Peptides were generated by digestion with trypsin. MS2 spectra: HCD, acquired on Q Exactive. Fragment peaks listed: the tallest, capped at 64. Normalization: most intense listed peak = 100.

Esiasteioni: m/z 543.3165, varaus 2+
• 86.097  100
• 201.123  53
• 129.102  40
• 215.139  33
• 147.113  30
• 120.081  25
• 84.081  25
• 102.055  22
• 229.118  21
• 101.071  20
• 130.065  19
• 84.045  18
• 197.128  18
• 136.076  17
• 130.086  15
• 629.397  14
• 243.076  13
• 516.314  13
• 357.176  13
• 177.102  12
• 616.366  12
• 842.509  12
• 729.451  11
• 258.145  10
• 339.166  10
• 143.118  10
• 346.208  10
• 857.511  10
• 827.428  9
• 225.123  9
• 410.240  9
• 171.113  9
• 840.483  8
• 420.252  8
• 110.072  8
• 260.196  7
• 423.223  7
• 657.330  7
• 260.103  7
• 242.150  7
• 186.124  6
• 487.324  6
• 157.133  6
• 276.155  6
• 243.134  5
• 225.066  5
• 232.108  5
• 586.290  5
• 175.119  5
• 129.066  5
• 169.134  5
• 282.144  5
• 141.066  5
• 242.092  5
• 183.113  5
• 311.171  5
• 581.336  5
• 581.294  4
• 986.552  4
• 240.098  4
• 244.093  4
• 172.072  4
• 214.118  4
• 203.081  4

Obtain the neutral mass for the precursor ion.
Evaluating 2 × (m/z − 1.00728) gives 1084.618 Da.

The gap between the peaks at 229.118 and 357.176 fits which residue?
Delta = 128.058; match: glutamine (Q) (residue mass 128.059).

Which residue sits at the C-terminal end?
Lysine, K.

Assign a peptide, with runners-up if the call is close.
VEQIENLLK [99%]

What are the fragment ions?
84.045 is E-18 immonium | 84.081 is K-17 immonium | 86.097 is L/I immonium | 101.071 is Q immonium | 102.055 is E immonium | 129.102 is y1-18 | 130.086 is y1-17 | 147.113 is y1 | 201.123 is a2 | 229.118 is b2 | 260.196 is y2 | 339.166 is b3-18 | 357.176 is b3 | 420.252 is y7-18^2 | 487.324 is y4 | 581.294 is b5-18 | 616.366 is y5 | 729.451 is y6 | 840.483 is y7-17 | 857.511 is y7 | 986.552 is y8

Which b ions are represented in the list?
b2 and b3.

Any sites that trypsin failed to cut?
There are none.